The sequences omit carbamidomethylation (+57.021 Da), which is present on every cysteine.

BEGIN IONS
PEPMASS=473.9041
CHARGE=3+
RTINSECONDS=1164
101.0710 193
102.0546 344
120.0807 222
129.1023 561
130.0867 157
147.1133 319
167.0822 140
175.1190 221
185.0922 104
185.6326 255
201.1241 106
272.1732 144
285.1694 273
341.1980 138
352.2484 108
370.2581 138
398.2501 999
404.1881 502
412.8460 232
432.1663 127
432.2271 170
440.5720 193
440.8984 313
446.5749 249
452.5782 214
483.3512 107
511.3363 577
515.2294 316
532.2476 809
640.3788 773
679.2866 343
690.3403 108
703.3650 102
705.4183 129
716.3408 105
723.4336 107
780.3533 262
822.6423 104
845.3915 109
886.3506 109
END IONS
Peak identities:
  175.1190 y1
  404.1881 y3
  532.2476 y4
  679.2866 y5
  285.1694 b2
  398.2501 b3
  511.3363 b4
  640.3788 b5
  370.2581 a3
  101.0710 immonium Q
  102.0546 immonium E
Candidate sequences: {"RQILETM(ox)QNDR": "99%"}
Modified residues: oxidation on M7; Molecular formula: C56H98N20O21S; Precursor mass error: -2.2 ppm; Intensity explained: 49%; Bonds covered: 8 of 10; Species: Homo sapiens; Measured neutral mass: 1418.690 Da; Order not shown by the fragments: R1-Q2, N9-D10

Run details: The sample was obtained from Homo sapiens. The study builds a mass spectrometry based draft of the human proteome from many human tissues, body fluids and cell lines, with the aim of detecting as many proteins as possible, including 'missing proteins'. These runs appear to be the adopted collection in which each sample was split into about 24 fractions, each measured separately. Digestion was done with trypsin. Dissociation method: HCD.